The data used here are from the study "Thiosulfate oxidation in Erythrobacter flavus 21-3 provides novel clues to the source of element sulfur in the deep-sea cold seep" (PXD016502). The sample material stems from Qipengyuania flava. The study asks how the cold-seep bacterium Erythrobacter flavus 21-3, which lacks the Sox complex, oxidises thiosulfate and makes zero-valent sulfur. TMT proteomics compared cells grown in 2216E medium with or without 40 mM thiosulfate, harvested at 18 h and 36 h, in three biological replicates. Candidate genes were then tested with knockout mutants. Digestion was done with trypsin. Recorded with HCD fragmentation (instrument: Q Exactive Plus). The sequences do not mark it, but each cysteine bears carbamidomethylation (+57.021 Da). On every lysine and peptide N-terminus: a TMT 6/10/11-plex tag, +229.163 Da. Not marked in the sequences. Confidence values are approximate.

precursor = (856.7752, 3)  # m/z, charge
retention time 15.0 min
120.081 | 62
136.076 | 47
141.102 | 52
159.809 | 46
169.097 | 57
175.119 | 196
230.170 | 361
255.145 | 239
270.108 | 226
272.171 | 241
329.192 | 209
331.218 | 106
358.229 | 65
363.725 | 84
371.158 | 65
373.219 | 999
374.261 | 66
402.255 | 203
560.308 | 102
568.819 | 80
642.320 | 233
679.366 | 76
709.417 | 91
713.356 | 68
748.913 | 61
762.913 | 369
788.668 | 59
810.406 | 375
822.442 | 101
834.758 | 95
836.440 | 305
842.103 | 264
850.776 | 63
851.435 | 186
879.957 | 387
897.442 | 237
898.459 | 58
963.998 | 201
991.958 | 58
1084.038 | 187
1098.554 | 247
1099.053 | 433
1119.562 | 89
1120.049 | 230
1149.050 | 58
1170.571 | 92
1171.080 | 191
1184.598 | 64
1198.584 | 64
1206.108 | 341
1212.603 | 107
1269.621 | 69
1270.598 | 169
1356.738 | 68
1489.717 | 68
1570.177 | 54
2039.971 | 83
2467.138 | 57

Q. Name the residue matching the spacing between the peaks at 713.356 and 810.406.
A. The gap equals 97.050 and corresponds to proline (P), which has a residue mass of 97.053.

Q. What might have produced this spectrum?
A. TAPARPQQGYGPAFSPAPGDTPR
Match confidence: 0.99
Next best: n/a

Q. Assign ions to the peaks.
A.
120.081 imm. F
136.076 imm. Y
141.102 internal-AP-CO
169.097 internal-AP
175.119 y1+
230.170 tag ion
255.145 y2-NH3+
270.108 internal-PGD
272.171 y2+
331.218 b1+
363.725 b5++
371.158 internal-PGDT
373.219 y3+
374.261 a2+
402.255 b2+
560.308 b9-NH3++
568.819 b9++
642.320 y6+
709.417 b5-NH3+
713.356 y7+
762.913 b13++
810.406 y8+
836.440 b14++
850.776 prec-H2O+++
879.957 b15++
897.442 y9+
963.998 b17++
1084.038 y21++
1098.554 b20++
1099.053 b20++ isotope
1119.562 y22++
1212.603 y12+
1269.621 y13+
1356.738 b11+
1489.717 y15+

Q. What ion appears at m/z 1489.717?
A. m/z: 1489.717 | Ion: y15+ | Description: the last 15 residues (GYGPAFSPAPGDTPR), charge 1+